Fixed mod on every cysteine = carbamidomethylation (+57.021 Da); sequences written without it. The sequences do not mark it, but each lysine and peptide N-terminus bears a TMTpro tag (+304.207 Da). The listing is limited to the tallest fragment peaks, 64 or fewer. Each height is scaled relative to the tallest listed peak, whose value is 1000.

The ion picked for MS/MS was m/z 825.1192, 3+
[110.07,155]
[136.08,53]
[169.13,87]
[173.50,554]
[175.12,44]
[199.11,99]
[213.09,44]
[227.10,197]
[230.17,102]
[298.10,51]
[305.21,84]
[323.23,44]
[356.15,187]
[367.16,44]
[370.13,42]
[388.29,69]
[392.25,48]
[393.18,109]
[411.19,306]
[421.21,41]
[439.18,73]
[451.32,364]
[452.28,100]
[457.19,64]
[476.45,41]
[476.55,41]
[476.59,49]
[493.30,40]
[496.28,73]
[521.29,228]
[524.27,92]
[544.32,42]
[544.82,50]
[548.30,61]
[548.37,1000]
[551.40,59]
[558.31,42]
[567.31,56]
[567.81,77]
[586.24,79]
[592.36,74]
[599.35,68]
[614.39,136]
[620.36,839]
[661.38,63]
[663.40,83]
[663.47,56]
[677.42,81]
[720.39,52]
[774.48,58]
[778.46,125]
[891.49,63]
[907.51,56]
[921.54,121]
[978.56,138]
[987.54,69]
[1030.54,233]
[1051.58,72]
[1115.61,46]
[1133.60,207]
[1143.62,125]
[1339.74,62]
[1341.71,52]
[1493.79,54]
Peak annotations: {"110.07": "imm. H", "136.08": "imm. Y", "305.21": "intact tag", "451.32": "y1", "548.30": "b2", "614.39": "y2", "661.38": "b3", "774.48": "b4", "891.49": "y4", "921.54": "b5", "978.56": "b6", "1115.61": "b7", "1341.71": "y8-NH3"}
Putative peptide: ENILFGHPLQENYYK (confident, 98%)
PTMs: only the fixed ones; Precursor mass error: +2.4 ppm; Taxon: Mus musculus
Probably co-isolated: SEVPPTDIPVPEETEPK (3+), giving b2 521.29, y2 548.37, b3 620.36, y3 677.42, y4 778.46, y5 907.51, b7 1030.54, y7 1133.60, b8 1143.62, b10 1339.74

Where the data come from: The biological material was derived from Mus musculus. Cleavage enzyme: trypsin. Mass spectrometer: Orbitrap Fusion. Fragmentation method: HCD.